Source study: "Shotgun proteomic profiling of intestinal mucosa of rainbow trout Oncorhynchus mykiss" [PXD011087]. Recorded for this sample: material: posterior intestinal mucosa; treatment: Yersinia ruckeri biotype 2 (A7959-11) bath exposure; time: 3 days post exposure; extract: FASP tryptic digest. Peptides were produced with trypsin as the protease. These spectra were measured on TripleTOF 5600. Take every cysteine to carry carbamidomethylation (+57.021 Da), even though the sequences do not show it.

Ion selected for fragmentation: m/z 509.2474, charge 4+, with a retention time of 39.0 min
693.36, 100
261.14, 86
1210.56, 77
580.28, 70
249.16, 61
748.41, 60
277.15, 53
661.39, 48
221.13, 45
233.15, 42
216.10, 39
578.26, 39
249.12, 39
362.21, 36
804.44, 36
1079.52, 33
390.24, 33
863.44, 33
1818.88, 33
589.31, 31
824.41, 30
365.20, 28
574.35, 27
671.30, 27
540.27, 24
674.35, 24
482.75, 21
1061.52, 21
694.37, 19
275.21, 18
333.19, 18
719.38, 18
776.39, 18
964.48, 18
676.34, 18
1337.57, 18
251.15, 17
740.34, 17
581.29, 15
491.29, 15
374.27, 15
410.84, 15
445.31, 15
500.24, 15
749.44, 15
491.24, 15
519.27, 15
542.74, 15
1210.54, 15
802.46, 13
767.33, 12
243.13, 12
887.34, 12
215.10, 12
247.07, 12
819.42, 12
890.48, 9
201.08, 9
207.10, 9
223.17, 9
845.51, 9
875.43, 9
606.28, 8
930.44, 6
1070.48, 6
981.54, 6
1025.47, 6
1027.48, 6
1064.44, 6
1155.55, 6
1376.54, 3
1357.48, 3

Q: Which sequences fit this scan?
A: SQLHNIMMDTDSSEAVKK
Probability: 99%

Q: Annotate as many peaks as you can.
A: 216.10 (b2), 221.13 (y6 3+), 247.07 (internal-MD), 251.15 (internal-LH), 275.21 (y2), 374.27 (y3), 445.31 (y4), 482.75 (y9 2+), 540.27 (y10 2+), 574.35 (y5), 580.28 (b5), 661.39 (y6), 671.30 (y12 2+), 676.34 (b6-NH3), 693.36 (b6), 748.41 (y7), 824.41 (b7), 863.44 (y8), 964.48 (y9), 1061.52 (y10-H2O), 1070.48 (b9), 1079.52 (y10), 1210.56 (y11), 1818.88 (y16)